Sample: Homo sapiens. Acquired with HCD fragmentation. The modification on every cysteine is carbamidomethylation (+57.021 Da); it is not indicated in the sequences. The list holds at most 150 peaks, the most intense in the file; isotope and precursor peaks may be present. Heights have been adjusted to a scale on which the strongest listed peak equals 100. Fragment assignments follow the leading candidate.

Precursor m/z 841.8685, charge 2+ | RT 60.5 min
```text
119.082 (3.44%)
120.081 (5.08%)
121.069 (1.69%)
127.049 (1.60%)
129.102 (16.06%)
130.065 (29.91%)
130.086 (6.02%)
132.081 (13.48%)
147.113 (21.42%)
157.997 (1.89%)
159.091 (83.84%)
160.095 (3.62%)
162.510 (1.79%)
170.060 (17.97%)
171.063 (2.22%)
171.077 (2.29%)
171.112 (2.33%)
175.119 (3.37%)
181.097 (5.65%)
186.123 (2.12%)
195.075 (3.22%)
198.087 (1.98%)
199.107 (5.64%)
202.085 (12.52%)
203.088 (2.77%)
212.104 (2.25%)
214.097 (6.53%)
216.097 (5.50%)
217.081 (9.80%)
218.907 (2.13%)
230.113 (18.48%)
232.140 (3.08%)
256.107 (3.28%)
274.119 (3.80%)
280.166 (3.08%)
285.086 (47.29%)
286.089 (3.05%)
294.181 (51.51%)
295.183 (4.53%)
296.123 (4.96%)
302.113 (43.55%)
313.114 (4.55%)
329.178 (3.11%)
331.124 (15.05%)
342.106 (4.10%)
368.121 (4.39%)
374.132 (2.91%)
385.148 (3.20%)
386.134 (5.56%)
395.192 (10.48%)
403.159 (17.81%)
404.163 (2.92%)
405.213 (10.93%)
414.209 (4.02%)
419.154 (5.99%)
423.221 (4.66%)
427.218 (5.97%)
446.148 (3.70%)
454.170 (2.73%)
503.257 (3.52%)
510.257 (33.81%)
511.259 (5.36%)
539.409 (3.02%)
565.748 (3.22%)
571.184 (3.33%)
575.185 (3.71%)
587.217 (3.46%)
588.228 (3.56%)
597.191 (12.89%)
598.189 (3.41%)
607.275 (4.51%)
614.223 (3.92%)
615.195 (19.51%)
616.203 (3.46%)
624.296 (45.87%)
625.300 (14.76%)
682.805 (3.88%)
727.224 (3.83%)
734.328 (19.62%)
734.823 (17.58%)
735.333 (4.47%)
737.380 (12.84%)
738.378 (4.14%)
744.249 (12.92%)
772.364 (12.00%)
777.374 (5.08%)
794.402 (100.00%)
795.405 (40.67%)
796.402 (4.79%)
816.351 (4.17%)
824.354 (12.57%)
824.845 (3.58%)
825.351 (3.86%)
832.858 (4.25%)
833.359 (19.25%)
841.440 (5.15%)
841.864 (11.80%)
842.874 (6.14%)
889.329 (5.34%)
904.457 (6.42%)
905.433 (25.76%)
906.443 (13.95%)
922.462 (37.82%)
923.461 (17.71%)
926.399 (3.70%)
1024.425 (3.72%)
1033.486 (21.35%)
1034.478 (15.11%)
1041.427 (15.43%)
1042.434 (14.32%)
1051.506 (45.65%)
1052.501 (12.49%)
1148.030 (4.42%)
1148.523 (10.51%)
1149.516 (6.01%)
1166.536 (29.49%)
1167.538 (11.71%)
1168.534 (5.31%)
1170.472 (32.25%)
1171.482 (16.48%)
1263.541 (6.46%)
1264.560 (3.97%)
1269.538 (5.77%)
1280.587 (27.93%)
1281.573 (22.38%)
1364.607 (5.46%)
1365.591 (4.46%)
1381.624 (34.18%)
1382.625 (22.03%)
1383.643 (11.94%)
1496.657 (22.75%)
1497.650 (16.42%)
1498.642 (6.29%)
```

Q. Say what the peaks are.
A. y1 +K (147.113); y2 +F (294.181); y3 +E (423.221); y4 +S (510.257); y5 +N (624.296); y6 +L (737.380); y7 +G (794.402); y8 +Q (922.462); y9 +E (1051.506); y10 +D (1166.536); y11 +N (1280.587); y12 +T (1381.624); y13 +D (1496.657); b2 +WD (302.113); b3 +T (403.159); b7 (889.329); y1-18 (129.102); y1-17 (130.086); y3-18 (405.213); y5-17 (607.275); y7-17 (777.374); y8-18 (904.457); y8-17 (905.433); y9-18 (1033.486); y10-18 (1148.523); y11-17 (1263.541); y12-17 (1364.607); y12-17^2 (682.805); b3-18 (385.148); b5-18 (614.223); b5-17 (615.195); b6-17 (744.249); b9-18 (1041.427); a2 (274.119); precursor-18^2 (832.858); precursor-17^2 (833.359); precursor^2 (841.864); internal-GL (171.112); internal-TN-18 (198.087); internal-TN (216.097); internal-DT (217.081); internal-DTN-18 (313.114); internal-DTN (331.124); internal-DTND (446.148); Imm-F (120.081); Imm-W (159.091); Imm-W isotope (160.095); y2 isotope (295.183); b3 isotope (404.163); y4 isotope (511.259); b5-17 isotope (616.203); y5 isotope (625.300); y6 isotope (738.378); y7 isotope (795.405); y7 2nd isotope (796.402); y8-17 isotope (906.443); y8 isotope (923.461); b9-18 isotope (1042.434); y9 isotope (1052.501); y10 isotope (1167.538); y10 2nd isotope (1168.534); y12 isotope (1382.625); y13 isotope (1497.650); y13 2nd isotope (1498.642)

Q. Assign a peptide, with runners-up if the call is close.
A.
1. WDTNDEQGLNSEFK | 0.99

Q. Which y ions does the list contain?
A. y1, y2, y3, y4, y5, y6, y7, y8, y9, y10, y11, y12 and y13.

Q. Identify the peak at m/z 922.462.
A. m/z 922.462, ion y8, the last 8 residues (QGLNSEFK), charge 1+.

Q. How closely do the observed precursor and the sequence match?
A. Error +0.3 ppm vs. calculated m/z 841.8683.